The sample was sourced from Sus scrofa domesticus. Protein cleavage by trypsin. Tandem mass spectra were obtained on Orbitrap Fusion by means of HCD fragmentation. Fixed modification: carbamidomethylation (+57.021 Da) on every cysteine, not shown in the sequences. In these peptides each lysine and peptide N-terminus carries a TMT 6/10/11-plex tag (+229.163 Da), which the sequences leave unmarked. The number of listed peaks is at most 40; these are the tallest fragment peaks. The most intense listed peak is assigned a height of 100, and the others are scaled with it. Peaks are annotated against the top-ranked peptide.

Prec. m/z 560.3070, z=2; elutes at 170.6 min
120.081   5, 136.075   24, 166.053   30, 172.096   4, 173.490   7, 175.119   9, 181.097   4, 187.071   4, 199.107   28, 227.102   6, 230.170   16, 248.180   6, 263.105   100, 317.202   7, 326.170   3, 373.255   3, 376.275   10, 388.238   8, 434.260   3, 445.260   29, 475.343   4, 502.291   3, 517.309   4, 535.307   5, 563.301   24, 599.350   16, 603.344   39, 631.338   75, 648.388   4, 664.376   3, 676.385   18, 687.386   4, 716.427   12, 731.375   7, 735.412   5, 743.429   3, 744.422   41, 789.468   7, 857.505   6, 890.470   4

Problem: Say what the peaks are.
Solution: 166.053 y1 | 199.107 y2-CH4SO | 230.170 cleaved tag | 263.105 y2 | 317.202 b1 | 388.238 b2 | 445.260 b3 | 603.344 a4 | 631.338 b4 | 716.427 a5 | 744.422 b5 | 857.505 b6

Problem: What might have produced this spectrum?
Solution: SAGWIIPM(+15.99)
Est. probability: 0.98